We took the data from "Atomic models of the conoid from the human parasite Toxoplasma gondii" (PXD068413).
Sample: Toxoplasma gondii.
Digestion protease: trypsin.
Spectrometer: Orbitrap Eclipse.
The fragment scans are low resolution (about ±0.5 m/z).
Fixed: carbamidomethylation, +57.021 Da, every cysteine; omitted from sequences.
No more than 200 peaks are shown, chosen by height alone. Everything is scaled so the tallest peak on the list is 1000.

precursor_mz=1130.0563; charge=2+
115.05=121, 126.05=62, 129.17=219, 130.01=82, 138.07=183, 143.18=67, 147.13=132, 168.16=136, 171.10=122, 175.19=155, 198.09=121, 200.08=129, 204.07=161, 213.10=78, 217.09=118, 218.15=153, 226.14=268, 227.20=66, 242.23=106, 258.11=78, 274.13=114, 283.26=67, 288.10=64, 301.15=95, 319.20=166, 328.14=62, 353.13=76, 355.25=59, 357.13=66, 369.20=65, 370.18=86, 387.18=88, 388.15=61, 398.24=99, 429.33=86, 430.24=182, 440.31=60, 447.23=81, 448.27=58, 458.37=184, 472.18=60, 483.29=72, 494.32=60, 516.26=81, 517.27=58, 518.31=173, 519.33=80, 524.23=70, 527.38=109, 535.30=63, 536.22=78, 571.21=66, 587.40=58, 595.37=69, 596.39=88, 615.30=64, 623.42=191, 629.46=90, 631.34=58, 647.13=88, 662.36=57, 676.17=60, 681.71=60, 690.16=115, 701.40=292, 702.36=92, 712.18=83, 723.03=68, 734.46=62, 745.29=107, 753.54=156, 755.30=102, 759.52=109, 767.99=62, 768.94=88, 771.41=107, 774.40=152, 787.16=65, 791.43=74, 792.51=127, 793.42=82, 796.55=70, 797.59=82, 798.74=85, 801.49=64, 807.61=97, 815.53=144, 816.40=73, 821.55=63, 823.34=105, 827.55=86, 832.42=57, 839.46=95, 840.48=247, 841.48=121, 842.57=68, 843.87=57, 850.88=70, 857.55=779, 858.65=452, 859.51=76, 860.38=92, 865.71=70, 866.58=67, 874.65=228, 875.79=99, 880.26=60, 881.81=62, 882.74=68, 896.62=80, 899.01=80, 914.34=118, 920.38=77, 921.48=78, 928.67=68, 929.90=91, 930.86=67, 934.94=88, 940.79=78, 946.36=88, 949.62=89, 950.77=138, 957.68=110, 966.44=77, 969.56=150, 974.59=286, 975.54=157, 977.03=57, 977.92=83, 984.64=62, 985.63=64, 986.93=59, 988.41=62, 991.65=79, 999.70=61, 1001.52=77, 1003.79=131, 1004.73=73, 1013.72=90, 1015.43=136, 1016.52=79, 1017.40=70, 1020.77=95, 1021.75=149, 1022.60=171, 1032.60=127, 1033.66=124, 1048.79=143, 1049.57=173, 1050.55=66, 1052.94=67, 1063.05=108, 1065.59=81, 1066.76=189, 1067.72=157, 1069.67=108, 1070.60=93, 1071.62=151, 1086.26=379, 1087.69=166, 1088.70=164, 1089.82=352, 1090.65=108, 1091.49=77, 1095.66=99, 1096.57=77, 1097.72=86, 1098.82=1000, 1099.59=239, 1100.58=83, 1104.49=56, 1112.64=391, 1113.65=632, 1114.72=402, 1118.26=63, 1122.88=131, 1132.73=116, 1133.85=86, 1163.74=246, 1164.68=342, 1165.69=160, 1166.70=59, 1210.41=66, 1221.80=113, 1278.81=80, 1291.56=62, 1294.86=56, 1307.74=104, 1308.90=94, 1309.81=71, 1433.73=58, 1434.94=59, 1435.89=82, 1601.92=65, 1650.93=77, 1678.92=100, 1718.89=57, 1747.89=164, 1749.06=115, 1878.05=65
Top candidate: VAAQPRPTQVN(+0.98)GGTM(+15.99)SEAQTAK
Confidence: 75%
Competing matches: VAAQPRPTQ(+0.98)VNGGTM(+15.99)SEAQTAK (confidence 10%)
The peaks do not settle the modification site.
Measured neutral mass: 2258.098 Da
Fragment annotation (first sequence): 129.17 y1-H2O | 143.18 a2 | 147.13 y1 | 171.10 b2 | 218.15 y2 | 242.23 b3 | 319.20 y3 | 353.13 b4-NH3 | 370.18 b4 | 429.33 y4-H2O | 430.24 y4-NH3 | 447.23 y4 | 518.31 y5 | 519.33 y5 M+1 | 595.37 a6 | 623.42 b6 | 629.46 y6-H2O | 734.46 y7 | 821.55 b8 | 921.48 a9 | 949.62 b9 | 1048.79 b10 | 1163.74 b11